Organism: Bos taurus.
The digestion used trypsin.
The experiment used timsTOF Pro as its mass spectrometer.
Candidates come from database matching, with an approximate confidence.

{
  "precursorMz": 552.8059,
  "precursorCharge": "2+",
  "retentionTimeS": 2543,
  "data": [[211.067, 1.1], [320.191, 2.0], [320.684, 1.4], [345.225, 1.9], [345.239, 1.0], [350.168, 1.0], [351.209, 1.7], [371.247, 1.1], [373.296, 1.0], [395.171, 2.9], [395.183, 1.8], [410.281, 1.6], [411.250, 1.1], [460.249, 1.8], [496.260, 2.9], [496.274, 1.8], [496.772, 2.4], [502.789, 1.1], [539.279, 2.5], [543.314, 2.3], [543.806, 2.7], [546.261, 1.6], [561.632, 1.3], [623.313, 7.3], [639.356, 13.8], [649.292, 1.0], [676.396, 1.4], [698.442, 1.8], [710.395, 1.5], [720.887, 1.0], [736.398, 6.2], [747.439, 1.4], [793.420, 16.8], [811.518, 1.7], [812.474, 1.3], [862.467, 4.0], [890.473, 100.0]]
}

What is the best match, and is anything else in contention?
LTPGLYDLGR
Assignment confidence: confident, 99%

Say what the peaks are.
345.225 [y(3)], 460.249 [y(4)], 496.260 [y(9)++], 623.313 [y(5)], 736.398 [y(6)], 793.420 [y(7)], 890.473 [y(8)]